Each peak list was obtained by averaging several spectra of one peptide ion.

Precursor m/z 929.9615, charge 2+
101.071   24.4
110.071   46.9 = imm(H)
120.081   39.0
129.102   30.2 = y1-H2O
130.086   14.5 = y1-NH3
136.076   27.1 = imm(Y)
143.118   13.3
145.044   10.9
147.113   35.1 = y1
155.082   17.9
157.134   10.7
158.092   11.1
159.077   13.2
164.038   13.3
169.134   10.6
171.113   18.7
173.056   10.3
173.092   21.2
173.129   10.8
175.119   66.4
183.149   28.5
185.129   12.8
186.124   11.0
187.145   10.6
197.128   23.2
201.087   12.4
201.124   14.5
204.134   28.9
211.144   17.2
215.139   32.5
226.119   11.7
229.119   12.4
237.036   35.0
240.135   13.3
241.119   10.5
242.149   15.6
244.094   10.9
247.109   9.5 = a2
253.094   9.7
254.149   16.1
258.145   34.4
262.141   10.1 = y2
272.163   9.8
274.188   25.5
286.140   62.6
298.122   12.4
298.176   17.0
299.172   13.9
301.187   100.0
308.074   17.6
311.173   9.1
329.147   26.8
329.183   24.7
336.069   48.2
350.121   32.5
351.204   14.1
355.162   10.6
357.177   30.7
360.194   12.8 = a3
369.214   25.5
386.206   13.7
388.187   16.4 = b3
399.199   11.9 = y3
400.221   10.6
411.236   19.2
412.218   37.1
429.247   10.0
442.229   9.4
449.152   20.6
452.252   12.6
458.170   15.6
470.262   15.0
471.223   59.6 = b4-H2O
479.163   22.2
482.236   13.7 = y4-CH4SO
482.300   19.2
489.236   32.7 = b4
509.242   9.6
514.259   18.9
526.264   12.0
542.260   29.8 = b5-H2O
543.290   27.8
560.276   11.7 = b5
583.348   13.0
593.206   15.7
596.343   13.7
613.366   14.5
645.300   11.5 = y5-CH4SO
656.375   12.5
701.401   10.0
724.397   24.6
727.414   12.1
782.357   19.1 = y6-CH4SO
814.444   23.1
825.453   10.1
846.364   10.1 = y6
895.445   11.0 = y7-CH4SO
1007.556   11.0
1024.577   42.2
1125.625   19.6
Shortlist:
1. Q[-17.0265]YITALNIIHYM[+15.9949]HDK (confidence 0.99)
Bond coverage: 7 of 14
Order not shown by the fragments: Q1-I3, L6-I9, H10-M12

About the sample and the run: The sample was obtained from Escherichia coli. Spectra were acquired by HCD fragmentation.